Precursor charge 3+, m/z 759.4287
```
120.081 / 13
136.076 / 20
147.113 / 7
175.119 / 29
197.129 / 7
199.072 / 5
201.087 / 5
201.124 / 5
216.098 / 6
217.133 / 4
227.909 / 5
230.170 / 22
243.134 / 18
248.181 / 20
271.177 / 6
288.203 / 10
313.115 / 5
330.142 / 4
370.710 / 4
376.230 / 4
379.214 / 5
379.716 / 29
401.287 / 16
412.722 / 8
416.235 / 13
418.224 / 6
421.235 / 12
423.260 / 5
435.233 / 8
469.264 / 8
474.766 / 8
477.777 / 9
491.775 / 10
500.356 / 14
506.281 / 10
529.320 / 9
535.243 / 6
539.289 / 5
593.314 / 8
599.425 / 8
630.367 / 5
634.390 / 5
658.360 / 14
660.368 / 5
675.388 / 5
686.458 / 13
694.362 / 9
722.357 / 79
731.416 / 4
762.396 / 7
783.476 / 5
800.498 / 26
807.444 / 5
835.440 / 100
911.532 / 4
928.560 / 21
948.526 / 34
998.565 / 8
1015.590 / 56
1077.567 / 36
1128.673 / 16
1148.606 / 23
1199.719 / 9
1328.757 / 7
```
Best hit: (tmt)-FESEILEAISQNSVVIIR 99%
Molecular formula: C99[13C]4H171N24[15N]O32
Mass error: +0.7 ppm
Bonds covered: 16 of 17
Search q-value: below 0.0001
Protein match: ATP-dependent RNA helicase A (DHX9, Q08211)
Location: 393-410
Protein's organism: Homo sapiens
What each peak is: Imm-F = 120.081, y1+ = 175.119, internal-EA = 201.087, internal-IS = 201.124, internal-SQ = 216.098, whole tag = 230.170, internal-EI = 243.134, y2-NH3+ = 271.177, y2+ = 288.203, internal-SQN = 330.142, y3+ = 401.287, y4+ = 500.356, b2+ = 506.281, b3+ = 593.314, y5+ = 599.425, y6+ = 686.458, a4+ = 694.362, b4+ = 722.357, y7-NH3+ = 783.476, y7+ = 800.498, a5+ = 807.444, b5+ = 835.440, y8-NH3+ = 911.532, y8+ = 928.560, b6+ = 948.526, y9-NH3+ = 998.565, y9+ = 1015.590, b7+ = 1077.567, y10+ = 1128.673, b8+ = 1148.606, y11+ = 1199.719, y12+ = 1328.757

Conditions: The analysed material came from Homo sapiens. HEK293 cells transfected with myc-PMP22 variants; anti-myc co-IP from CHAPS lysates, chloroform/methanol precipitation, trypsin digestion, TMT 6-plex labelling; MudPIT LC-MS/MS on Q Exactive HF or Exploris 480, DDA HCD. Digested with trypsin. Peptides were fragmented with HCD.